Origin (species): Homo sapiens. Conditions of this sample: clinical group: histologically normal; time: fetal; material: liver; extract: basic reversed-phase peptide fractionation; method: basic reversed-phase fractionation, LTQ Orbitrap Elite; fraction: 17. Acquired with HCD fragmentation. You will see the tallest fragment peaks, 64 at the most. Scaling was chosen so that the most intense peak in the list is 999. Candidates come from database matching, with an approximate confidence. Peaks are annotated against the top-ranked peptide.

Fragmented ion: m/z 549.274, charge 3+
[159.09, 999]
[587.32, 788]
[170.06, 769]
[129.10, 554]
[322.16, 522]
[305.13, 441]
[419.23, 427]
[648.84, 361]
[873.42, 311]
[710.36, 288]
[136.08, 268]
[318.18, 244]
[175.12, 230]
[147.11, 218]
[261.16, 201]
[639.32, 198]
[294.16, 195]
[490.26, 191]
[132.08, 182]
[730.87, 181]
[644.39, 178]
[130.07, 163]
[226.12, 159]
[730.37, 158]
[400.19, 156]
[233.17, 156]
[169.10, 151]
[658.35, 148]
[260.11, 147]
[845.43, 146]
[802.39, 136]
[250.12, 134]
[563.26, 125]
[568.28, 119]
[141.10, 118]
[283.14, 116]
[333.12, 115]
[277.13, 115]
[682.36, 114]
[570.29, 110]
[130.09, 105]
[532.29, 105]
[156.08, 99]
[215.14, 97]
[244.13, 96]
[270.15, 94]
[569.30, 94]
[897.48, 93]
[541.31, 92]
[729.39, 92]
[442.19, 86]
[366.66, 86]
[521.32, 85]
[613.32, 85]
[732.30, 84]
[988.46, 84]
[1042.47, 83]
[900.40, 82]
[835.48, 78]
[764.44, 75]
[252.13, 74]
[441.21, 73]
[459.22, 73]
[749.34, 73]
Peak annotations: 147.11: y1+ +K, 261.16: y2+ +N, 318.18: y3+ +G, 419.23: y4+ +T, 490.26: y5+ +A, 587.32: y6+ +P, 294.16: y6++, 658.35: y7+ +A, 729.39: y8+ +A, 897.48: y10+ +PA, 613.32: y13++ +GRD, 648.84: y14++ +A, 730.37: y15++ +Y, 749.34: b6+, 459.22: b8++ +PA, 988.46: b9+ +A, 129.10: y1-H2O+, 130.09: y1-NH3+, 244.13: y2-NH3+, 569.30: y6-H2O+, 570.29: y6-NH3+, 366.66: b6-NH3++, 900.40: b8-NH3+, 1042.47: b10-NH3+, 322.16: a2+, 141.10: PA-CO internal, 169.10: PA internal, 252.13: PAT-H2O internal, 270.15: PAT internal, 400.19: AGRD internal, 441.21: PATGN internal, 136.08: Y immonium, 159.09: W immonium, 730.87: y15++ M+1
Candidate sequences: {"WYAGRDPAAAPATGNK": 0.99}
Elemental formula: C73H108N22O22
Stretches of unproven order: G4-D6, P7-A8